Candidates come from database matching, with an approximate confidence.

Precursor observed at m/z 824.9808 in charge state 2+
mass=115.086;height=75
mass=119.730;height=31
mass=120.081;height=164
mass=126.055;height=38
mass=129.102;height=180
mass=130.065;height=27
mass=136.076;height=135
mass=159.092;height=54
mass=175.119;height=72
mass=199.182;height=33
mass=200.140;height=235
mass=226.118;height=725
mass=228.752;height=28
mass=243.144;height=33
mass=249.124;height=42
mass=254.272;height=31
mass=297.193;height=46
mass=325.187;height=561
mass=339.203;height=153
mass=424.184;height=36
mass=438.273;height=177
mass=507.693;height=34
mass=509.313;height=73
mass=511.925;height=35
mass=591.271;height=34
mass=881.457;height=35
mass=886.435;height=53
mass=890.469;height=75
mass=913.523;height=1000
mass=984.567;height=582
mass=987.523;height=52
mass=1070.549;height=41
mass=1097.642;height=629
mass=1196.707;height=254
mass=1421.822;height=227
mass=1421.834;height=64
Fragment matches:
- 175.119: y(1) +R
- 913.523: y(8)
- 984.567: y(9) +A
- 1097.642: y(10) +L
- 1196.707: y(11) +V
- 1421.822: y(13) +PQ
- 325.187: b(3) +NLP
- 200.140: a(2)
- 297.193: a(3)
- 226.118: int PQ
- 339.203: int LPQ
- 438.273: int LPQV
- 159.092: imm W
Best candidate: NLPQVLAPVSWLVGR (secure, 99%)
Mass error: +0.6 ppm
Bond coverage: 7 of 14
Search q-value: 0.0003
Measured neutral mass: 1647.947 Da
Residues the ladder does not order: N1-L2, P8-G14

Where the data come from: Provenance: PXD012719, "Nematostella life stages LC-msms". This one is from Nematostella vectensis. Enzymatic digestion was performed using trypsin. Source instrument: Q Exactive. Note that fragments of known charge are reported as if singly charged.